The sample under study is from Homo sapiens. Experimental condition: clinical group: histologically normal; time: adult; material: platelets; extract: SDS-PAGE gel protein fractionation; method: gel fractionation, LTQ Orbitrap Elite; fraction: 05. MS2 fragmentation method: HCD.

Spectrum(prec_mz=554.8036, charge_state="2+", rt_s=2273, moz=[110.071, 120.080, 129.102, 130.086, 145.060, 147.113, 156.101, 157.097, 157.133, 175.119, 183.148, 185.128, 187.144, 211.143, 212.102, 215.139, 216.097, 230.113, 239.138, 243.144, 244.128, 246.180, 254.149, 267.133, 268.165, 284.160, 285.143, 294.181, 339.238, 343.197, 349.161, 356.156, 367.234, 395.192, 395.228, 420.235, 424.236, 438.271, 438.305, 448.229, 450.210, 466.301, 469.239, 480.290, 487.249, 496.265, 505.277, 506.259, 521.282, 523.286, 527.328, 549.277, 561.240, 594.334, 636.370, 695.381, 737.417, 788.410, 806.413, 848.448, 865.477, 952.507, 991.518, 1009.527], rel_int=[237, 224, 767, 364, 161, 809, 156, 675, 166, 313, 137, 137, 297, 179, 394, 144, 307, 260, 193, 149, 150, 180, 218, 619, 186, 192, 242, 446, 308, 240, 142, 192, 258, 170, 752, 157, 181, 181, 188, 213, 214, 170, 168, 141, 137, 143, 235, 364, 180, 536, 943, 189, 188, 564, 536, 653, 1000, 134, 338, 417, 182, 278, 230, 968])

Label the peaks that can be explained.
F immonium 120.080 | a2 129.102 | y1-NH3 130.086 | internal GS 145.060 | y1 147.113 | b2 157.097 | internal TL-CO 187.144 | internal QT-H2O 212.102 | internal TL 215.139 | internal SQ 216.097 | internal QT 230.113 | b3 244.128 | y2 294.181 | internal QTL 343.197 | y3 395.228 | y7-H2O 2+ 424.236 | y9-H2O 2+ 496.265 | y4-H2O 505.277 | y4-NH3 506.259 | y4 523.286 | y5 636.370 | y6 737.417 | y7-NH3 848.448 | y7 865.477 | y8 952.507 | y9-H2O 991.518 | y9 1009.527

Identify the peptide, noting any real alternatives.
VGSQTLQTFK
Confidence: 99%
Not ruled out: none close

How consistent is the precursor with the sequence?
Calc. m/z 554.8035, error +0.2 ppm.

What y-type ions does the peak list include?
y1, y2, y3, y4, y5, y6, y7, y8 and y9.